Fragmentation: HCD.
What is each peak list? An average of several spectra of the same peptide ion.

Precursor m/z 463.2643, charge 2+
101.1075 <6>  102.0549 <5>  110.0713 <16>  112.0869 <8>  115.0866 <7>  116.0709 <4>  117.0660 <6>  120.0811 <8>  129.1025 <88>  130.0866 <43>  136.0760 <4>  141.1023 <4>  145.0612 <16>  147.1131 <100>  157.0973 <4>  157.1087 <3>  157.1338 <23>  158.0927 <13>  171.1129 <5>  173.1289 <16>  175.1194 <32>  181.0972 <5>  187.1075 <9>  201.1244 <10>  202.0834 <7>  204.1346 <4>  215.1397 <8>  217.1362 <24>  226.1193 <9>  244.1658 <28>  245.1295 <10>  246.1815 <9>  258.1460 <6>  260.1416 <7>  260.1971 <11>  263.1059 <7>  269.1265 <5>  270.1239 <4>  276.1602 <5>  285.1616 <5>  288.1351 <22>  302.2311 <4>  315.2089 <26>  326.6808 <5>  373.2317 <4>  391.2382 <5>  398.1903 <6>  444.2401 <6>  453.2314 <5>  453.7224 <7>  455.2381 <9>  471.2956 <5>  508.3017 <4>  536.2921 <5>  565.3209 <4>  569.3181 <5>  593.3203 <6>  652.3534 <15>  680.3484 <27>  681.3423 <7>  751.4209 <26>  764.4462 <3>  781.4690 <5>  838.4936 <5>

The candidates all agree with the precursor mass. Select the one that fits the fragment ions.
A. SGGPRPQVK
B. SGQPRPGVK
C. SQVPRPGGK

A
Matched ions (b and y): 10 for A, 7 for B and 3 for C.

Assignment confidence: 99%
Interpreted peaks:
- 147.11: y1
- 246.18: y2
- 471.30: y4
- 781.47: y7
- 391.24: y7²⁺
- 838.49: y8
- 145.06: b2
- 202.08: b3
- 455.24: b5
- 680.35: b7
- 129.10: y1-H2O
- 130.09: y1-NH3
- 764.45: y7-NH3
- 117.07: a2
- 652.35: a7
- 101.11: immonium K
- 112.09: immonium R-NH3
- 681.34: b7 iso1